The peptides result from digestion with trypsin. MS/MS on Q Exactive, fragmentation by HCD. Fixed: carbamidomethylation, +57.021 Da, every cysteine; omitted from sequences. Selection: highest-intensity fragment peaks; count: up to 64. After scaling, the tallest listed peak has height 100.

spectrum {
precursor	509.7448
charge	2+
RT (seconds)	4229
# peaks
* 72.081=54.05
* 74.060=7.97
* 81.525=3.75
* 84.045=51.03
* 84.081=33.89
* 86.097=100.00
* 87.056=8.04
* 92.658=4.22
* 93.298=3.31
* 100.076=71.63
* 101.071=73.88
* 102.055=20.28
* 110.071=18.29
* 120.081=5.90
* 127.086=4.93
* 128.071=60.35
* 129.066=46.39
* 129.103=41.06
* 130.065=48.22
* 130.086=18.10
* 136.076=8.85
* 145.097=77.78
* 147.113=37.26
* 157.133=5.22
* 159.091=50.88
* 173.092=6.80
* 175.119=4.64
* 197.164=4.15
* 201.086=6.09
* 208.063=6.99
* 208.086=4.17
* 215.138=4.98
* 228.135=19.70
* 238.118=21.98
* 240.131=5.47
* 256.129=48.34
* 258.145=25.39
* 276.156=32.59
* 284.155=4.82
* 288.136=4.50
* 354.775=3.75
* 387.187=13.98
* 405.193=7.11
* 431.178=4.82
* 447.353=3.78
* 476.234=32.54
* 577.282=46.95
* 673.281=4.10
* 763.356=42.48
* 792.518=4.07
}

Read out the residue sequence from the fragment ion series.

The precursor has m/z 509.7448 and charge 2+, which gives a neutral mass of 1017.475 Da.

y series | from C-terminus | start H2O + H+ (19.018):
y1 147.113: +128.095 = K
y2 276.156: +129.043 = E
y3 405.193: +129.037 = E
y4 476.234: +71.041 = A
y5 577.282: +101.048 = T
y6 763.356: +186.074 = W
Final y -> MH+: 255.13 = a stretch of undetermined residues

Combined: [gap 255.13]WTAEEK. These steps give only the mass of each gap.

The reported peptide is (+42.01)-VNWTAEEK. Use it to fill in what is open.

255.13: (+42.01)-VN, 255.122 by calculation
Total: 1017.477 Da calculated, 1017.475 Da from the precursor.

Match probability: 99%
Fragment assignments:
  72.08 imm(V)
  84.05 imm(E-H2O)
  159.09 imm(W)
  256.13 b2
  577.28 y5
  763.36 y6
  129.10 y1-H2O
  147.11 y1
  84.08 imm(K-NH3)
  276.16 y2
  476.23 y4
  258.15 y2-H2O
  238.12 b2-H2O
  102.06 imm(E)
  228.14 a2
  130.09 y1-NH3
  387.19 y3-H2O
  87.06 imm(N)
  74.06 imm(T)
  405.19 y3
  431.18 internal TAEE